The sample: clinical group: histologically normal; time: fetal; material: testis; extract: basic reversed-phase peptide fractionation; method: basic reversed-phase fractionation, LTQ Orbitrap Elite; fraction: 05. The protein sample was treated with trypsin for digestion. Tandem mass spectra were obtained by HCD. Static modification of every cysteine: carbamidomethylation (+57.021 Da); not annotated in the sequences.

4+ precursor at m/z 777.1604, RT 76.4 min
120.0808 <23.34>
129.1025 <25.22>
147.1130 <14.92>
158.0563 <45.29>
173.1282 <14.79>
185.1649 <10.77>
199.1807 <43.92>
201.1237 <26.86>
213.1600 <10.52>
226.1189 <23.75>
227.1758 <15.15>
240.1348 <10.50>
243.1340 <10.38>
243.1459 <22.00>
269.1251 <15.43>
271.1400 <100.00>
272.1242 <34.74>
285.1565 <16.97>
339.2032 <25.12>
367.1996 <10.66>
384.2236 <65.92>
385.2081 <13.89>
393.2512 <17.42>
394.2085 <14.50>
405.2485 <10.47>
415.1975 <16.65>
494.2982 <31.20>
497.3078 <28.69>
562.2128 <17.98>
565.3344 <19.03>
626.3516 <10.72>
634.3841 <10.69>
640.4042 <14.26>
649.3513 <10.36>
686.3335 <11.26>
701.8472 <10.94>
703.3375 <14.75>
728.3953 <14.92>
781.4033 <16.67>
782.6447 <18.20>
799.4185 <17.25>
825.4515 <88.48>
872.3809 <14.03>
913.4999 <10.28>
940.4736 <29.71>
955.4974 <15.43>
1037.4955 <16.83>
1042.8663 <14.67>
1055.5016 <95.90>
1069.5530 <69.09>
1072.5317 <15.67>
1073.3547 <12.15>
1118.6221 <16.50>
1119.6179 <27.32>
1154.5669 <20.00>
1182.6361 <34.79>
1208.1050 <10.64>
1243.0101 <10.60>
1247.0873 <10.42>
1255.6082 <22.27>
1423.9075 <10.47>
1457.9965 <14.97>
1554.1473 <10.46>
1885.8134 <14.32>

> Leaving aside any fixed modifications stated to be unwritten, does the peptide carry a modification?
Yep: carbamylation on the N-terminus.

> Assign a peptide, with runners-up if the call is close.
1. [Carbamyl]-NIILEEGKEILVGDVGQTVDDPYATFVK	fairly confident

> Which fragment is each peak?
147.1130 y1, 393.2512 y3, 494.2982 y4, 565.3344 y5, 728.3953 y6, 825.4515 y7, 940.4736 y8, 1055.5016 y9, 1154.5669 y10, 1255.6082 y11, 158.0563 b1, 271.1400 b2, 384.2236 b3, 497.3078 b4, 626.3516 b5, 1069.5530 b9, 1182.6361 b10, 129.1025 y1-H2O, 1037.4955 y9-H2O, 367.1996 b3-NH3, 243.1459 a2, 173.1282 int TV-CO, 185.1649 int LV-CO, 199.1807 int II-CO, 201.1237 int TV, 213.1600 int LV, 227.1758 int II, 243.1340 int LE, 272.1242 int VGD, 285.1565 int VGQ, 385.2081 int LVGD, 120.0808 immonium F

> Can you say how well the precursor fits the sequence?
Computed m/z 777.1552, giving +6.7 ppm error.

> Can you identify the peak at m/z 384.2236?
Ion: b3. m/z: 384.2236. Corresponds to the first 3 residues (NII), charge 1+.

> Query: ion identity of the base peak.
The peak at m/z 271.1400 is b2: the first 2 residues (NI), charge 1+.

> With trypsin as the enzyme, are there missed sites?
1 missed: after K8.